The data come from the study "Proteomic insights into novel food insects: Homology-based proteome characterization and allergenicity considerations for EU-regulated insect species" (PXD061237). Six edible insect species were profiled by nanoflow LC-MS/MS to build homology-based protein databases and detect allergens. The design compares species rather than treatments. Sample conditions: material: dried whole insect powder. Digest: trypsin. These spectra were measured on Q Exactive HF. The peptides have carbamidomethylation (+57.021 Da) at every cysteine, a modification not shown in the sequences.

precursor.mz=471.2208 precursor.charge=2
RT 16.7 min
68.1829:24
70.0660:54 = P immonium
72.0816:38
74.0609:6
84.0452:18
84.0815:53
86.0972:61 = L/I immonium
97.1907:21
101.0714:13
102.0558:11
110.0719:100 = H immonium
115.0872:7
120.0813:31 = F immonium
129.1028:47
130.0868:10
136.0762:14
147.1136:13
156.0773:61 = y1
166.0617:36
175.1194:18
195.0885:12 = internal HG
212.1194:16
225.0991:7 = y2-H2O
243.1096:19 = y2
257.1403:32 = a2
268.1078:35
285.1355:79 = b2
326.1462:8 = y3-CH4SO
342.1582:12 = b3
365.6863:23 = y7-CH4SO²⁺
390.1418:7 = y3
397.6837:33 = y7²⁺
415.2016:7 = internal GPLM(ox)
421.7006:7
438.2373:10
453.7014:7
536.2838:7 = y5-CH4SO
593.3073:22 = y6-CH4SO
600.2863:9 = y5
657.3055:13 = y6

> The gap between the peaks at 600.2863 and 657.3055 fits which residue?
A difference of 57.0192 is observed; it matches glycine (G), residue mass 57.0215.

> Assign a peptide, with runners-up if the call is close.
FHGPLM(ox)SH
Reliability: very likely

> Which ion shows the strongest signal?
m/z 110.0719 is H immonium: the immonium ion of histidine.